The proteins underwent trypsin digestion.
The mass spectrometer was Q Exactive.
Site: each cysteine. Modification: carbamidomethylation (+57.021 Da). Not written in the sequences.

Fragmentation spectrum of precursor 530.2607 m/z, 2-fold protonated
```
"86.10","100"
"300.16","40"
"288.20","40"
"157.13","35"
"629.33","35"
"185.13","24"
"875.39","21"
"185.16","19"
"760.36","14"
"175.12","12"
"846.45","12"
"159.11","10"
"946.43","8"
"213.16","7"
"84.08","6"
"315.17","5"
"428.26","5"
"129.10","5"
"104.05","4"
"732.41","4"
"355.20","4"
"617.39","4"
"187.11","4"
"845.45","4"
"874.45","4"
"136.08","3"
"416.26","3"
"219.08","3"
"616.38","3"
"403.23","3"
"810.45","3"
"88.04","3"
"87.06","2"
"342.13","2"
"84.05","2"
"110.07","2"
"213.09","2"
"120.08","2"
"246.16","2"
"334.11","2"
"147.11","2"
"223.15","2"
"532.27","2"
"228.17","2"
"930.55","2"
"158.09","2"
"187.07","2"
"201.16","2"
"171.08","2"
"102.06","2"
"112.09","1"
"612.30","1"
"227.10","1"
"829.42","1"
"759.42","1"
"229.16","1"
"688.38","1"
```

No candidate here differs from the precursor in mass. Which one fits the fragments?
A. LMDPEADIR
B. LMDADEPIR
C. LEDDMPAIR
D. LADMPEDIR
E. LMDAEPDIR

Answer: D, LADMPEDIR. Per candidate, the matched b and y ions number 4 for A, 5 for B, 3 for C, 11 for D and 6 for E.

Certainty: 0.99
Interpreted peaks: 84.05 -> immonium E-18 | 86.10 -> immonium L/I | 88.04 -> immonium D | 102.06 -> immonium E | 104.05 -> immonium M | 112.09 -> immonium R-17 | 157.13 -> a2 | 158.09 -> y1-17 | 175.12 -> y1 | 185.13 -> b2 | 187.07 -> int. AD | 227.10 -> int. PE | 288.20 -> y2 | 300.16 -> b3 | 315.17 -> y5^2+ | 342.13 -> int. PED | 403.23 -> y3 | 532.27 -> y4 | 612.30 -> y5-17 | 629.33 -> y5 | 760.36 -> y6 | 875.39 -> y7 | 946.43 -> y8